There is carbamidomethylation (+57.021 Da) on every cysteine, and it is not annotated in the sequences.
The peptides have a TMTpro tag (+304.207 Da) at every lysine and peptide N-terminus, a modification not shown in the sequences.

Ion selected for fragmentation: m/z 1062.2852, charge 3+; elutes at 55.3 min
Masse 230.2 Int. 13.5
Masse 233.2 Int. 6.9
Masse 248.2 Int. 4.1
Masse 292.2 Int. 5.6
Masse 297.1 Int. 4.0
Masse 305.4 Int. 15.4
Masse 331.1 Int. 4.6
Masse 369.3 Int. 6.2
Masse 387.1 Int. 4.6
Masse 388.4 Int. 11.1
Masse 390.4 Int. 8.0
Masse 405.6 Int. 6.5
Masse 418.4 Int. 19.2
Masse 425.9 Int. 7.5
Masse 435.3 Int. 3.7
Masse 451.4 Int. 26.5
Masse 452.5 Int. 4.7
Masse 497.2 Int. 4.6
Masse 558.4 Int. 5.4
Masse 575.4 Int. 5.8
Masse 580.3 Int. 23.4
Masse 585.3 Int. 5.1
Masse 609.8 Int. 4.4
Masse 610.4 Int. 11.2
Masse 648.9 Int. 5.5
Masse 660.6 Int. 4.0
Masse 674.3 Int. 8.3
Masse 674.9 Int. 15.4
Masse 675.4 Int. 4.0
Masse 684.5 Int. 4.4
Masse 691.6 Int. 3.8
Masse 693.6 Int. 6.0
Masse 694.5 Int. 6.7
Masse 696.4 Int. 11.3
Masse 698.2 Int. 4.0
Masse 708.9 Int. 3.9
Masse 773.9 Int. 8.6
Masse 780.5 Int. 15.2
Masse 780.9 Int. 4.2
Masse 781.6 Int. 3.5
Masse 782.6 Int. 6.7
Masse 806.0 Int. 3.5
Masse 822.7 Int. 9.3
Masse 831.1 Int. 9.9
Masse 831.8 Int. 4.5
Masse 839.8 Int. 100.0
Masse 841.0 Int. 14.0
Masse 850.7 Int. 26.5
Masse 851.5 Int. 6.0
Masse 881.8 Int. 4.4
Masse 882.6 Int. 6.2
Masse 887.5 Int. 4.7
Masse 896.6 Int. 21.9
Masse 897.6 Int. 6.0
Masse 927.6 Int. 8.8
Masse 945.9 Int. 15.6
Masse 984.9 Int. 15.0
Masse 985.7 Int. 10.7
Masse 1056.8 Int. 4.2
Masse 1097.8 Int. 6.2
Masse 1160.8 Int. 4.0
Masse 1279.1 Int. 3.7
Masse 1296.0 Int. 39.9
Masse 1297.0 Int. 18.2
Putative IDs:
1. LKPSNAQSQDIVPTIGFSIEK, probability 0.99
Chemical formula: C125[13C]21H241N29[15N]6O42; Share of listed intensity explained: 58%; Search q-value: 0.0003; Protein match: ADP-ribosylation factor-like protein 6 (Arl6, O88848); Observed mass: 3183.834 Da
Peaks accounted for: 839.8 [b10^2], 1296.0 [y9], 451.4 [y1], 850.7 [b2], 580.3 [y2], 418.4 [b1], 1297.0 [y9 13C], 945.9 [b12^2], 674.9 [b7^2], 780.5 [y4], 984.9 [y6], 610.4 [b6^2], 822.7 [a2], 927.6 [y5], 390.4 [a1], 425.9 [b2^2], 1097.8 [y7], 693.6 [y3], 851.5 [b2 13C], 452.5 [y1 13C], 698.2 [y10^2]

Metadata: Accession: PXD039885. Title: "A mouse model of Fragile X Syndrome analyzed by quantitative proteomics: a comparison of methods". The sample comes from Mus musculus. Conditions of this sample: material: cerebellum; tmt mix: wild type and Fmr1 knockout. Peptides were produced with trypsin as the protease. The fragmentation method was HCD, and the measurements were made on Orbitrap Eclipse. Fragment tolerance: 0.5 m/z.